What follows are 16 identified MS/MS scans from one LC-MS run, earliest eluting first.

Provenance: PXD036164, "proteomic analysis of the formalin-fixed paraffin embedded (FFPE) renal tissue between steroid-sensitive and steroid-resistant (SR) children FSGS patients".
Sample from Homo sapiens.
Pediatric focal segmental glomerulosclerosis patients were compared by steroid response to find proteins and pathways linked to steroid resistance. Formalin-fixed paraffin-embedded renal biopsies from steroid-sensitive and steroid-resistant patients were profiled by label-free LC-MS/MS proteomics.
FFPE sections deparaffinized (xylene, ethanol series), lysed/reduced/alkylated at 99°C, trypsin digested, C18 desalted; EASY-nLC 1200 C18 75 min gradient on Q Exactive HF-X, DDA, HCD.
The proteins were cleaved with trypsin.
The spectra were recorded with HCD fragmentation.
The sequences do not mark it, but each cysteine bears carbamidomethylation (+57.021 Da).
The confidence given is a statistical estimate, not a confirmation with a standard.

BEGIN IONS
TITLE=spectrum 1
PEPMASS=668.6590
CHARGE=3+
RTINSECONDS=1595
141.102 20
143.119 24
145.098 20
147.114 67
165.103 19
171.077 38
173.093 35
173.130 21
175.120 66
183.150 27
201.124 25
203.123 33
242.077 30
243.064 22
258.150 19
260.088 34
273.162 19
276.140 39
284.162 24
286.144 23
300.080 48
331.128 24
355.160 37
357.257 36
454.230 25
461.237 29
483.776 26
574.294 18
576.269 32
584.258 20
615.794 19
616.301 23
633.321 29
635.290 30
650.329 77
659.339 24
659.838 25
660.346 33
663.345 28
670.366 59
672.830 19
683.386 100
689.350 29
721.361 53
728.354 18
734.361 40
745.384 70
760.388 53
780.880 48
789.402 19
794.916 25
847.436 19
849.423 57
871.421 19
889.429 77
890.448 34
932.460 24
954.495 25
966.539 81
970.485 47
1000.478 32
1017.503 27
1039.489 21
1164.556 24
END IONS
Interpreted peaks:
y1 147.114
y5 633.321
y8 970.485
y12++ 672.830
y14++ 780.880
b3 260.088
b4 331.128
y2-H2O 258.150
y13-H2O++ 728.354
b3-H2O 242.077
Assignment: GSDALSETSSVSHIEDLEK
ID confidence: 0.90
Competing matches: none
Formula: C82H134N22O36
Bond coverage: 7 of 18
Probably mixed in: TAFQEALDAAGDK (2+, m/z 668.83): b2 173.093, y5 461.237, y6 576.269, y7 689.350, y8 760.388, y9 889.429, y11 1164.556

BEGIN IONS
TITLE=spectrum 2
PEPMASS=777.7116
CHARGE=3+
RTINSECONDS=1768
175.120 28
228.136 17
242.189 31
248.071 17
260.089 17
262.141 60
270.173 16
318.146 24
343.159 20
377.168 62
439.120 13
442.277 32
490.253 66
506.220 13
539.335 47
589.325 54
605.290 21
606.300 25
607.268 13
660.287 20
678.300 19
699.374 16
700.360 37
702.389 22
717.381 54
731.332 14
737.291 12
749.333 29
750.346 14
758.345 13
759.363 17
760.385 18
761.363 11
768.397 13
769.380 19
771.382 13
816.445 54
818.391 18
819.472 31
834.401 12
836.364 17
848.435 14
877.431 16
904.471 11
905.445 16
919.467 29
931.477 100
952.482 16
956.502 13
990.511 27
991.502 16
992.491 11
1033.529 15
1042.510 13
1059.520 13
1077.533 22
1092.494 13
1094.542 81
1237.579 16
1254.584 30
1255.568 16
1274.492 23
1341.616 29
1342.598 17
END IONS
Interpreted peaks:
y2 262.141
y3 377.168
y4 490.253
y5 589.325
y6 717.381
y7 816.445
y8 931.477
y9 1094.542
y10 1254.584
y11 1341.616
b2 242.189
b8 848.435
b9 919.467
b10 990.511
b11 1077.533
b12 1237.579
b14++ 758.345
y6-H2O 699.374
y6-NH3 700.360
b11-H2O 1059.520
b14-H2O++ 749.333
int. VQ 228.136
int. SC 248.071
int. PGY 318.146
Assignment: IKPGYMGTAASCYDVQVIDDK
ID confidence: 0.99
Competing matches: none
Formula: C101H159N25O34S2
Bond coverage: 13 of 20

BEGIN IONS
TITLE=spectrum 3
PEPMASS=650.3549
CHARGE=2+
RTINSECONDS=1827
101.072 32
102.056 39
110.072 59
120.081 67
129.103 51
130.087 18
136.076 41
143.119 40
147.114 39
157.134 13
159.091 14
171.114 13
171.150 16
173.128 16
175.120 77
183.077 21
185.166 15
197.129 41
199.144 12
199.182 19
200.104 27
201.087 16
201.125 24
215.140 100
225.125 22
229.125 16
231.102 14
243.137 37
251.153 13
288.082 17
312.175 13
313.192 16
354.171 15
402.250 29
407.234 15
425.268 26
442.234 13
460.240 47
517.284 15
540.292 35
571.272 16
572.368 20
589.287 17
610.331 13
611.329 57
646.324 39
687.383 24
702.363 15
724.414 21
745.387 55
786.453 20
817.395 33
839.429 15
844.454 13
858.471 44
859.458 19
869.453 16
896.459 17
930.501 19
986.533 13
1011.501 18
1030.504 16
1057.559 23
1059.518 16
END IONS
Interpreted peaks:
y1 175.120
y3 402.250
y4 517.284
y5 646.324
y6 745.387
y7 858.471
y8 986.533
y9 1057.559
b2 243.137
b4 442.234
b2-H2O 225.125
a1 102.056
a2 215.140
int. IAQ 313.192
imm(Q) 101.072
Assignment: EIAQLVEDVQR
ID confidence: 0.99
Competing matches: none
Formula: C55H94N16O20
Bond coverage: 8 of 10

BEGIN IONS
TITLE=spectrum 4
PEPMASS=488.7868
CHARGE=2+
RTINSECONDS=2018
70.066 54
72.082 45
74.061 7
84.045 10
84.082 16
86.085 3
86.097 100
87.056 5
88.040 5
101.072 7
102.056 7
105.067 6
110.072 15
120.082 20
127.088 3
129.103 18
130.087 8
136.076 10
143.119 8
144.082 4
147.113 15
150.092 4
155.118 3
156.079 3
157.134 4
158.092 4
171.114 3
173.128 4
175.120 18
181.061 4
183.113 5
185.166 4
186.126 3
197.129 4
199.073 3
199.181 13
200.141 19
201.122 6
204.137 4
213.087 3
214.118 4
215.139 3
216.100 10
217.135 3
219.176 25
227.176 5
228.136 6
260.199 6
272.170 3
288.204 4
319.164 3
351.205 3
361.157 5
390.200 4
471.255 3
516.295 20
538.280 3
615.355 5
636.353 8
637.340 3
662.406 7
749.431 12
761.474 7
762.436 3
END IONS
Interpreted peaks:
y1 175.120
y2 288.204
y5 662.406
y6 761.474
b2 216.100
y1-NH3 158.092
b2-NH3 199.073
imm(V) 72.082
imm(Q-NH3) 84.045
imm(L/I) 86.097
imm(N) 87.056
imm(Q) 101.072
imm(F) 120.082
Assignment: SQVFNILR
ID confidence: 0.90
Competing matches: none
Formula: C44H73N13O12
Bond coverage: 4 of 7

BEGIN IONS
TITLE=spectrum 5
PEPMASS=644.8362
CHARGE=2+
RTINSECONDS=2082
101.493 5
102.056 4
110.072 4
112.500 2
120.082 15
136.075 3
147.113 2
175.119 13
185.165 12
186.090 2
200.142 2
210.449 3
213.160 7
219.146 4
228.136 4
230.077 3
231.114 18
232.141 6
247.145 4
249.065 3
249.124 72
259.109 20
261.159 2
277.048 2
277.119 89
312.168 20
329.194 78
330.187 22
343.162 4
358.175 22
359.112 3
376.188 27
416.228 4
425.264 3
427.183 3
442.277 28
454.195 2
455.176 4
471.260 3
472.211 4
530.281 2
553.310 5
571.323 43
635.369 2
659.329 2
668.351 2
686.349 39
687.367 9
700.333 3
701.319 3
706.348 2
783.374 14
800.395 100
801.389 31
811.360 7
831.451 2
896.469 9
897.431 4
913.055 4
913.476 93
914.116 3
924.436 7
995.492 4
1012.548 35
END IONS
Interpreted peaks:
y1 175.119
y2 232.141
y3 329.194
y4 442.277
y5 571.323
y6 686.349
y7 800.395
y8 913.476
y9 1012.548
b2 277.119
b3 376.188
y3-NH3 312.168
y5-H2O 553.310
b2-H2O 259.109
b3-H2O 358.175
b4-H2O 471.260
b6-H2O 700.333
b6-NH3 701.319
a1 102.056
a2 249.124
int. VL-CO 185.165
int. VL 213.160
int. LN 228.136
int. ND 230.077
int. FV 247.145
int. LND 343.162
imm(F) 120.082
Assignment: EFVLNDELPGR
ID confidence: 0.99
Competing matches: none
Formula: C57H89N15O19
Bond coverage: 9 of 10

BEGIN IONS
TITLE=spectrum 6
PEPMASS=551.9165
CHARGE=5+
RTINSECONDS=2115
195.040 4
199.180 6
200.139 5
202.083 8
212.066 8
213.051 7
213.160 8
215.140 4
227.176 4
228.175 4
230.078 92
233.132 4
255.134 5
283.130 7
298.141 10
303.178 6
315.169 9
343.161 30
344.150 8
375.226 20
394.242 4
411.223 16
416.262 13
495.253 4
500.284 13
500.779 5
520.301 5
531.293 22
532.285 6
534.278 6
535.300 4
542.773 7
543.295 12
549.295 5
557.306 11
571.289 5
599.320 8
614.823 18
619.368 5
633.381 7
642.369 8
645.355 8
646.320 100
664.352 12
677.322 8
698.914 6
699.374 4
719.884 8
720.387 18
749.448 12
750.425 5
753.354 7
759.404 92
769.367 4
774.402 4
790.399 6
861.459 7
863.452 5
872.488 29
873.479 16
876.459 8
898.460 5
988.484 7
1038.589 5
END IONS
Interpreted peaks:
y6 645.355
y11++ 614.823
y12++ 664.352
y14++ 774.402
b2 228.175
b12++ 633.381
Assignment: VKPIRPIGIFSGYVENPDKTAANIR
ID confidence: 0.90
Competing matches: none
Formula: C125H203N35O35
Bond coverage: 6 of 24
Probably mixed in: DNLLDDLQR (2+, m/z 551.29): b2 230.078, y2 303.178, b3 343.161, y3 416.262, y4 531.293, y5 646.320, y6 759.404, y7 872.488

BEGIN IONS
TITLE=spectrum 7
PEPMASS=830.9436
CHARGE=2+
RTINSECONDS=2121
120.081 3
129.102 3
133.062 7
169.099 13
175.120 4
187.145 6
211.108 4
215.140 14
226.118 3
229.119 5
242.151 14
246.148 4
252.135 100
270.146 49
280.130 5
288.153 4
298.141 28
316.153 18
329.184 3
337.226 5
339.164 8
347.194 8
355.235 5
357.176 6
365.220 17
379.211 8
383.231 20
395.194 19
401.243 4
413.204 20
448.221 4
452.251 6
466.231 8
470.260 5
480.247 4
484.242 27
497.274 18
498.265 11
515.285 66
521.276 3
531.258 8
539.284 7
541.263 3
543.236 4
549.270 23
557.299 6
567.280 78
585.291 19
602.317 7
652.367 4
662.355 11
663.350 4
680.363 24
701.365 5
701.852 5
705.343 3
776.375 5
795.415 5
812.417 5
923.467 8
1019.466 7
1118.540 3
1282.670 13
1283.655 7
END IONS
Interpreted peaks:
y1 175.120
y7 795.415
y12 1282.670
b2 242.151
b3 379.211
b6 680.363
y13-H2O++ 701.365
y13-NH3++ 701.852
b6-H2O 662.355
imm(F) 120.081
Assignment: IQHPFGSVPFGYGVR
ID confidence: 0.90
Competing matches: none
Formula: C79H113N21O19
Bond coverage: 5 of 14

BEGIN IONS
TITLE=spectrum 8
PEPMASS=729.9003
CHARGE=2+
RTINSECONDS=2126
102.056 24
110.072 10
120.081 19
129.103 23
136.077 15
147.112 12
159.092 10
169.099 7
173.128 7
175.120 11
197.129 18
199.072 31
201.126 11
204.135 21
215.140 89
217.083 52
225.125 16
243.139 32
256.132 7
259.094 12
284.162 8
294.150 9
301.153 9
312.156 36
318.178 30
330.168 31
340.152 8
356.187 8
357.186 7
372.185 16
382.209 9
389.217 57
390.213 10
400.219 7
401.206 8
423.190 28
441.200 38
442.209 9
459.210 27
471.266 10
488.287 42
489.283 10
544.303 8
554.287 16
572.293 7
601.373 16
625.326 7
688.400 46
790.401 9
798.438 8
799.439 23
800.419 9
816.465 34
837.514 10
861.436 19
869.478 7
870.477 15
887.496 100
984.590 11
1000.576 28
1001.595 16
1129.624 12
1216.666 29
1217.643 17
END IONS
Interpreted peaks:
y1 147.112
y2 204.135
y3 318.178
y4 389.217
y5 488.287
y6 601.373
y7 688.400
y8 816.465
y9 887.496
y10 1000.576
y11 1129.624
y12 1216.666
b3 330.168
b4 459.210
b5 572.293
y1-H2O 129.103
y3-NH3 301.153
y4-NH3 372.185
y8-H2O 798.438
y8-NH3 799.439
y8-NH3++ 400.219
y9-H2O 869.478
y9-NH3 870.477
b2-H2O 225.125
b3-H2O 312.156
b4-H2O 441.200
b5-H2O 554.287
b6-H2O 625.326
a1 102.056
a2 215.140
a5 544.303
int. LS-CO 173.128
int. SE-H2O 199.072
int. LS 201.126
int. SE 217.083
int. SEIA 401.206
Assignment: ELSEIAQSIVANGK
ID confidence: 0.99
Competing matches: none
Formula: C62H107N17O23
Bond coverage: 12 of 13

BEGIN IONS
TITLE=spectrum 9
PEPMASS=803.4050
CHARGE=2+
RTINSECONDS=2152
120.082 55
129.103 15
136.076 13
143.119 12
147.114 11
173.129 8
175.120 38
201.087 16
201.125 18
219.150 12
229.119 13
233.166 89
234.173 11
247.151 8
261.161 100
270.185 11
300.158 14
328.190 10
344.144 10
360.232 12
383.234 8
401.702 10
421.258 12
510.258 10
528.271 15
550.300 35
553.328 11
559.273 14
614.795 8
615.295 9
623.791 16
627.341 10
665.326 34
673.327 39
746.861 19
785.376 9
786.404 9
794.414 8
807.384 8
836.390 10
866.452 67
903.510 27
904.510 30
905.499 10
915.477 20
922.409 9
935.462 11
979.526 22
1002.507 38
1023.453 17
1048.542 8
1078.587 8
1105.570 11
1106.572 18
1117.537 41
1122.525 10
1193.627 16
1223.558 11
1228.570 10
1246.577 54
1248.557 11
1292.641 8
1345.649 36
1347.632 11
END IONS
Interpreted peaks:
y1 175.120
y3 421.258
y4 550.300
y5 665.326
y6++ 401.702
y7 915.477
y8 1002.507
y9 1117.537
y9++ 559.273
y10 1246.577
y10++ 623.791
y11 1345.649
y11++ 673.327
y12++ 746.861
b2 261.161
b3 360.232
y10-H2O 1228.570
b7-H2O 786.404
a2 233.166
int. SI-CO 173.129
int. SI 201.125
int. VE 229.119
imm(F) 120.082
Assignment: LFVEDSIHDEFVR
ID confidence: 0.99
Competing matches: none
Formula: C73H108N18O23
Bond coverage: 11 of 12
Probably mixed in: EAVLDVIPTDIHQR (2+, m/z 803.44): b2 201.087, b3 300.158, b5 528.271, y4 553.328, b6 627.341, y7 866.452, y10 1193.627

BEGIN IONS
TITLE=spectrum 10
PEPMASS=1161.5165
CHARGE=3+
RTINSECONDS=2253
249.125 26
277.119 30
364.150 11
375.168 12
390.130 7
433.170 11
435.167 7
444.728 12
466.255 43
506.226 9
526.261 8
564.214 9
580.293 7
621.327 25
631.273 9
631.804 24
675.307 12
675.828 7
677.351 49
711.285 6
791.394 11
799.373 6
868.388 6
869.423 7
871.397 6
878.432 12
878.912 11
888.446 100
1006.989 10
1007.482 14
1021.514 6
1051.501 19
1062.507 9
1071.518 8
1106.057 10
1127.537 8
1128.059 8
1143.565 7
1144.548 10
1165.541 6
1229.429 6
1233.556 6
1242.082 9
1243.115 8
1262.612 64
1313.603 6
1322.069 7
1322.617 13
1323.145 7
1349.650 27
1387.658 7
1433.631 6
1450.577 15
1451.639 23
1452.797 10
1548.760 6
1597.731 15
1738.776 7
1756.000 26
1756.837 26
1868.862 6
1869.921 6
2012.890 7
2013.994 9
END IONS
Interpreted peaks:
y4 466.255
y5 580.293
y6 677.351
y7 791.394
y8 888.446
y8++ 444.728
y9 1051.501
y9++ 526.261
y10 1165.541
y11 1262.612
y11++ 631.804
y12 1349.650
y12++ 675.307
y14 1597.731
y14++ 799.373
y19++ 1006.989
y21++ 1127.537
y24++ 1242.082
b2 277.119
b3 364.150
b11 1229.429
y13-NH3 1433.631
y16-NH3 1738.776
y16-H2O++ 869.423
y20-NH3++ 1062.507
y24-NH3++ 1233.556
y25-NH3++ 1313.603
b4-H2O 433.170
b5-H2O 564.214
a2 249.125
int. PNY 375.168
Assignment: FESSMEECGGDLQGSIGTFTSPNYPNPNPHGR
ID confidence: 0.90
Competing matches: none
Formula: C147H216N42O53S2
Bond coverage: 15 of 31

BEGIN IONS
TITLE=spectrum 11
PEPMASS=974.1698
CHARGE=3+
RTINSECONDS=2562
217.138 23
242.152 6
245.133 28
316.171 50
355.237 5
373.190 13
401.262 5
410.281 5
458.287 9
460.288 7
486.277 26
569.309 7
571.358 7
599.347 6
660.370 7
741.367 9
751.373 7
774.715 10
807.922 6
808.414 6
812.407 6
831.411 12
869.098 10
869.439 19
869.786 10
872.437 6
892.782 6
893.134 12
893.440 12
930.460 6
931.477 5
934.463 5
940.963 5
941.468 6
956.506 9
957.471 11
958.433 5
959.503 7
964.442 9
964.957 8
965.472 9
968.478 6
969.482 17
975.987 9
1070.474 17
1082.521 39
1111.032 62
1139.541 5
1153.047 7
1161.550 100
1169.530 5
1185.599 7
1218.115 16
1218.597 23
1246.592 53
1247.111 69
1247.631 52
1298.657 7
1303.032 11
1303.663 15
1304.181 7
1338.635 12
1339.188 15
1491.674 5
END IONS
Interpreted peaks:
y4 460.288
y6 660.370
y9 959.503
y11 1185.599
y13++ 751.373
y14++ 807.922
y15++ 872.437
y16++ 940.963
y17++ 969.482
y19++ 1082.521
y20++ 1111.032
y21++ 1161.550
y22++ 1218.115
y23++ 1246.592
y24+++ 869.098
y25+++ 892.782
b2 245.133
b3 316.171
b5 486.277
b6 599.347
y21-NH3++ 1153.047
a2 217.138
a6 571.358
precursor-NH3+++ 968.478
y24+++ M+1 869.439
y16++ M+1 941.468
Assignment: MLALGITGPEGHELCRPEAVEAEATLR
ID confidence: 0.99
Competing matches: none
Formula: C124H206N36O41S2
Bond coverage: 16 of 26

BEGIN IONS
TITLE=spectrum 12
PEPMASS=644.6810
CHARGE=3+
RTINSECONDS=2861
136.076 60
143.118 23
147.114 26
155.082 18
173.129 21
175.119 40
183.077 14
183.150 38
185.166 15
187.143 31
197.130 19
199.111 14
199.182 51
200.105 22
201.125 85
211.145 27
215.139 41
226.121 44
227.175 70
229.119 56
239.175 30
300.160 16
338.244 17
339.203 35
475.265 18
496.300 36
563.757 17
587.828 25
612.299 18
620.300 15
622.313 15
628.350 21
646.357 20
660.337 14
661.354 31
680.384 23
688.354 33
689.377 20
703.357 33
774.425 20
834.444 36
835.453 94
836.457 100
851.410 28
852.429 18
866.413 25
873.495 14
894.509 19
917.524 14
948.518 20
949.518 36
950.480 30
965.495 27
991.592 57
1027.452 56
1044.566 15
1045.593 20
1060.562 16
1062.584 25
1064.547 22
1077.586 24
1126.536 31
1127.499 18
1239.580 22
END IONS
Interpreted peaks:
y1 175.119
y4 612.299
y8 1027.452
y9++ 563.757
y10 1239.580
y10++ 620.300
b2 200.105
b2-NH3 183.077
Assignment: AQGPILLIVGQDDHNWR
ID confidence: 0.90
Competing matches: none
Formula: C86H134N26O25
Bond coverage: 6 of 16

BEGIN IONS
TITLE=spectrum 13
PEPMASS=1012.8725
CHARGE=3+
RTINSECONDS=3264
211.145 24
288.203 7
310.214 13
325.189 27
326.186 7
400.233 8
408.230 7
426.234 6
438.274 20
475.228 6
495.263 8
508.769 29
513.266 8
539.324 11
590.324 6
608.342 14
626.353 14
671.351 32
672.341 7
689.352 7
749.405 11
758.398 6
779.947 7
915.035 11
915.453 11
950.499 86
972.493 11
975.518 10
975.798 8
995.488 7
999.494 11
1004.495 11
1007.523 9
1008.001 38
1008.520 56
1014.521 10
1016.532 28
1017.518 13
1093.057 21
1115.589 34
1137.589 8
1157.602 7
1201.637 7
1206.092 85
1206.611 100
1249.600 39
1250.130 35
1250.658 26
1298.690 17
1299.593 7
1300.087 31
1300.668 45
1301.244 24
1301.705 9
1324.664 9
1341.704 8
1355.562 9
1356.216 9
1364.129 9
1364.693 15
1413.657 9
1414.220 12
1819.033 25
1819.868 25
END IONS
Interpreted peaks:
y4 400.233
y10 1016.532
y10++ 508.769
y13 1341.704
y13++ 671.351
y15++ 749.405
y19++ 950.499
y23++ 1157.602
b2 211.145
b3 310.214
b4 438.274
b5 539.324
b6 626.353
b11 1137.589
y10-NH3 999.494
y13-NH3 1324.664
b6-H2O 608.342
int. PVQ 325.189
int. PVQTS 513.266
Assignment: LPVQTSPEGLDAAFIGVPLDTGTSNRPGAR
ID confidence: 0.90
Competing matches: none
Formula: C132H214N38O44
Bond coverage: 11 of 29

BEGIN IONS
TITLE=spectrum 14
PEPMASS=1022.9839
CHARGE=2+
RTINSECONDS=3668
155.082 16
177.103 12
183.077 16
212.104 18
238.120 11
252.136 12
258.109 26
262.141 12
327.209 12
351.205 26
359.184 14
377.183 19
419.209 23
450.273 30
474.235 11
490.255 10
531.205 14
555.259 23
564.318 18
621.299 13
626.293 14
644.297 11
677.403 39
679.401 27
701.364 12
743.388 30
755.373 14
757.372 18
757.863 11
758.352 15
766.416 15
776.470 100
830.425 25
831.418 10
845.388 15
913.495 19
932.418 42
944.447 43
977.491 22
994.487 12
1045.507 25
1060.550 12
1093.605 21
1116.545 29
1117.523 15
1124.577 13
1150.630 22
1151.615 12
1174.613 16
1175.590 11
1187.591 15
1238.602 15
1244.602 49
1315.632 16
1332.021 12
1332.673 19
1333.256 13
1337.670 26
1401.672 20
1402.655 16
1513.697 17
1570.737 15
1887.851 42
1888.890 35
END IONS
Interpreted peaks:
y3 419.209
y6 743.388
y7 830.425
y8 977.491
y9 1124.577
y10 1238.602
y11 1401.672
b5 531.205
b6 644.297
y8-CH4SO 913.495
y10-CH4SO 1174.613
y11-CH4SO 1337.670
b2-H2O 155.082
Assignment: ATENDIYNFFSPLNPM[Oxidation]R
ID confidence: 0.99
Competing matches: none
Formula: C91H133N23O29S
Bond coverage: 8 of 16
Probably mixed in: EAGFPPGVVNIVPGYGPTAGAAISSHMDIDK (3+, m/z 1023.19): b3 258.109, y2 262.141, y4 490.255, b8 755.373, y6 758.352, y7 845.388, y8 932.418, y9 1045.507, y10 1116.545, y12 1244.602, y13 1315.632

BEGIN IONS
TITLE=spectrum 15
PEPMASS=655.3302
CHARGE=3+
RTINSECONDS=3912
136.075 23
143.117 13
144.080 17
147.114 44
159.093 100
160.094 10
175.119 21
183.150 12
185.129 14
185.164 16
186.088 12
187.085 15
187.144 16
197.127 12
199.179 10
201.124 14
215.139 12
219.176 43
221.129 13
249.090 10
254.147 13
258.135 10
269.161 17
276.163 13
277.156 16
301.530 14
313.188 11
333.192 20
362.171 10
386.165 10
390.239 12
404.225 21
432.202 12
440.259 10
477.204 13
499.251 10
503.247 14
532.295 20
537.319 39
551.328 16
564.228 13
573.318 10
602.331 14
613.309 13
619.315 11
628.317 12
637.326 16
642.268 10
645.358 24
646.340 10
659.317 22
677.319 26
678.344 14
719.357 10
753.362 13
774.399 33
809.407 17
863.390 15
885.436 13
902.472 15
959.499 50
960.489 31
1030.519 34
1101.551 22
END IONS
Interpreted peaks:
y1 147.114
y2 333.192
y3 404.225
y4 532.295
y6 774.399
y7 902.472
y8 959.499
y9 1030.519
y10 1101.551
b2 249.090
b3 362.171
b4 477.204
b5 564.228
b6 677.319
b7 863.390
y4-NH3++ 258.135
y7-NH3 885.436
b6-H2O 659.317
int. GQ 186.088
int. SL 201.124
int. LQA 313.188
int. AGQE 386.165
int. QELQ 499.251
imm(W) 159.093
imm(W) M+1 160.094
Assignment: TM[Oxidation]LDSLWAAGQELQAWK
ID confidence: 0.99
Competing matches: none
Formula: C88H134N22O27S
Bond coverage: 14 of 16

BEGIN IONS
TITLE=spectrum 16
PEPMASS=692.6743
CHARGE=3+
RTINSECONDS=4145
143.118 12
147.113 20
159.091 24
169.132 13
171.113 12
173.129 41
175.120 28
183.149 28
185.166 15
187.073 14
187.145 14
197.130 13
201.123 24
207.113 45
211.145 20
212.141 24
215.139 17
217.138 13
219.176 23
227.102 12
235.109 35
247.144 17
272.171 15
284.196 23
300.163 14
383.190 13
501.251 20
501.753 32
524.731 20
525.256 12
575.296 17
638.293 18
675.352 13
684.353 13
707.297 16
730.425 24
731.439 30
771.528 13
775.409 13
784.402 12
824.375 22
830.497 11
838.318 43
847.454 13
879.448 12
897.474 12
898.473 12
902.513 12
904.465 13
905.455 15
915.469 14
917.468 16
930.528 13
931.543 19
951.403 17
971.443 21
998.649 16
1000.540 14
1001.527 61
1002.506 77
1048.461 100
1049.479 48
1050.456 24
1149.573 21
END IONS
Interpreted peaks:
y1 175.120
y6 838.318
y7 951.403
y8 1048.461
y8++ 524.731
b2 187.073
b3 300.163
b8 915.469
b4-H2O 383.190
imm(W) 159.091
Assignment: GEITLSQWIPLMEENCR
ID confidence: 0.90
Competing matches: none
Formula: C89H142N24O29S2
Bond coverage: 7 of 16